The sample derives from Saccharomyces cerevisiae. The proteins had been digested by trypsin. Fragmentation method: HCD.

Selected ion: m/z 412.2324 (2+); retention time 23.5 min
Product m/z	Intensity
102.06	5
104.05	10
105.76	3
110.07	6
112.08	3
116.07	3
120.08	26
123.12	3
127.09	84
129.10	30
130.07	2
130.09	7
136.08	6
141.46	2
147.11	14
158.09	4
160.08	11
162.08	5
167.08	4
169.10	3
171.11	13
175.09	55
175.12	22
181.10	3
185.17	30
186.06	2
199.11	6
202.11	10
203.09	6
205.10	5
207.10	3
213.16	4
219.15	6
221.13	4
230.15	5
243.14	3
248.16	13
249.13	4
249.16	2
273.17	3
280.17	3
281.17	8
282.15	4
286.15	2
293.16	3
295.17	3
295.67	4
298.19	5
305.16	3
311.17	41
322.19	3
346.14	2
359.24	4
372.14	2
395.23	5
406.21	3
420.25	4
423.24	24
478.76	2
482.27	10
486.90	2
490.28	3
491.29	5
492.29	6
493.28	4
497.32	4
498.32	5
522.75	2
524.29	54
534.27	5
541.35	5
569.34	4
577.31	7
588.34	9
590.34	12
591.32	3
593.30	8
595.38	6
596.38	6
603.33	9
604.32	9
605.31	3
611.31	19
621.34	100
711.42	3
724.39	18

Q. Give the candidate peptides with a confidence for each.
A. VLESFTK, 0.99

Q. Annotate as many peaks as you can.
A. y1-H2O 129.10, a2 185.17, imm. F 120.08, y5 611.31, y6 724.39, y1 147.11, y2 248.16, y4 482.27, y5-H2O 593.30, y1-NH3 130.09, y3 395.23, imm. E 102.06, y2-H2O 230.15, b2 213.16

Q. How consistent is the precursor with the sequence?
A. The calculated value is m/z 412.2316, and the resulting error is +1.9 ppm.